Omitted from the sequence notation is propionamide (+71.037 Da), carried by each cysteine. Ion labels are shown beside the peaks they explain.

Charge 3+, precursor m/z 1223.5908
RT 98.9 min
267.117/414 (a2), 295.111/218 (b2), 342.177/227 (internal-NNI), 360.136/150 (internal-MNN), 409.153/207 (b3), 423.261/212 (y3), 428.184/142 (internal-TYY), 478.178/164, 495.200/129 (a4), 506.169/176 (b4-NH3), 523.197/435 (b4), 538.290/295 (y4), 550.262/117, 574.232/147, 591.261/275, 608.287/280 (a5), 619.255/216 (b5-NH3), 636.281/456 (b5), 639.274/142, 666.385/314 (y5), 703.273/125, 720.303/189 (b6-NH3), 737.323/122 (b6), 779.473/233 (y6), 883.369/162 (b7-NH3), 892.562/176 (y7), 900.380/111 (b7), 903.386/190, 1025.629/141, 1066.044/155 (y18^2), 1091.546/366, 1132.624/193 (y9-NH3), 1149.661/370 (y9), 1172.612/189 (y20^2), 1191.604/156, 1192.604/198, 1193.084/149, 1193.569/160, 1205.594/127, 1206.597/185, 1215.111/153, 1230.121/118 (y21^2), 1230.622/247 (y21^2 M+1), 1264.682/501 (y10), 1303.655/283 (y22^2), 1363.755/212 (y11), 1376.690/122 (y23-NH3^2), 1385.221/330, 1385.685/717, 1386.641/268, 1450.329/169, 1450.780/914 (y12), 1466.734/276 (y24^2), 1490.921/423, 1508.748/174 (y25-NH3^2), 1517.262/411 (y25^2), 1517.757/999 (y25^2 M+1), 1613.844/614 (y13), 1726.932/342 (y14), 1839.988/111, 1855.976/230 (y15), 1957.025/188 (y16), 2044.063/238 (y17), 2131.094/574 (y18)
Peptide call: YMNNITYYFDNVSSTELYSVDQELLKDYIK
Probability correct: 0.99
Modifications: none | Theoretical neutral mass: 3667.7280 Da | Precursor mass error: +6.1 ppm | Bonds covered: 24 of 29 | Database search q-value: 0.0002 | Protein match: La-related protein 1 (LARP1, Q6PKG0) | Protein positions: 379-408 | Protein's organism: Homo sapiens

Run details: The analysed material came from Homo sapiens. Sample conditions: material: anti-Flag immunoprecipitate from whole-cell lysate; extract: Flag affinity pull-down, SDS-PAGE gel bands. Digestion protease: trypsin. Mass spectrometer Q Exactive HF, fragmentation HCD.